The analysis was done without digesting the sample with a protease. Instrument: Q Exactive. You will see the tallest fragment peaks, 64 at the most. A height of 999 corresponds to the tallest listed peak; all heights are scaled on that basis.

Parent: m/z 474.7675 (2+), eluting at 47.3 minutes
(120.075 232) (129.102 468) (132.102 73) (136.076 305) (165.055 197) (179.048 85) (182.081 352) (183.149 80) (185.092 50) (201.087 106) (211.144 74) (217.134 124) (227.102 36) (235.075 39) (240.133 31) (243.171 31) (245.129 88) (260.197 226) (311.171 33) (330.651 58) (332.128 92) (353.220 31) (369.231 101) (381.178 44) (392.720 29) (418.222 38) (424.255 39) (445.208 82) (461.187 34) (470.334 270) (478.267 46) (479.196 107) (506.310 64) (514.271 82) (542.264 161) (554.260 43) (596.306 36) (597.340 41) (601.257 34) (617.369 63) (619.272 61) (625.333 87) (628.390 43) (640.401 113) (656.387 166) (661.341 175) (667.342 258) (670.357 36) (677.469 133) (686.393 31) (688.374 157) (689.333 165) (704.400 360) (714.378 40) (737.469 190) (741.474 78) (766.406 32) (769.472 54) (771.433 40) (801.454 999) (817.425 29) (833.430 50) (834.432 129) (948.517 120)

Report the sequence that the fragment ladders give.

For the precursor at m/z 474.7675 in charge state 2+, the neutral mass is 947.520 Da.

y series, read from the C-terminus, starting from water plus a proton (19.018):
y1 132.102: +113.084 = L/I
y2 260.197: +128.095 = K
y4 470.334: +210.137 = a gap that may be L/I + P (this step gives no order)
y5 617.369: +147.035 = M(+15.99)
y6 704.400: +87.031 = S
y7 801.454: +97.054 = P
Gap between the last y ion and the whole peptide (MH+): 147.07 = F

Reading from the N-terminal end, the b series starts at a proton (1.007):
b2 245.129: +244.122 = a gap that may be F + P, or L/I + M (this step gives no order)
b4 479.196: +234.067 = a gap that may be C + M, or M(+15.99) + S (this step gives no order)
b6 689.333: +210.137 = a gap that may be L/I + P (this step gives no order)
b7 817.425: +128.092 = K
From the last b ion to the whole peptide (MH+, less water): 113.09 = L/I

Partial sequence: FPSM(ox)[210.137]KL. L stands for leucine or isoleucine, which have the same mass.

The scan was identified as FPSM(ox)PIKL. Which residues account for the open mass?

210.137: PI, 210.137 by calculation
The whole peptide comes to 947.515 Da, against 947.520 measured.

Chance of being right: 0.99
Fragment ions:
y1: 132.102
a2: 217.134
y2-NH3: 243.171
b2: 245.129
y2: 260.197
PSM(ox) internal: 332.128
y7-NH3(2+): 392.720
SM(ox)PI internal: 445.208
b4-H2O: 461.187
y4: 470.334
b4: 479.196
PSM(ox)PI internal: 542.264
y5: 617.369
b6-CH4SO: 625.333
y6-CH4SO: 640.401
a6: 661.341
PSM(ox)PIK internal: 670.357
y6-H2O: 686.393
b6: 689.333
y6: 704.400
y7: 801.454
b7: 817.425
prec: 948.517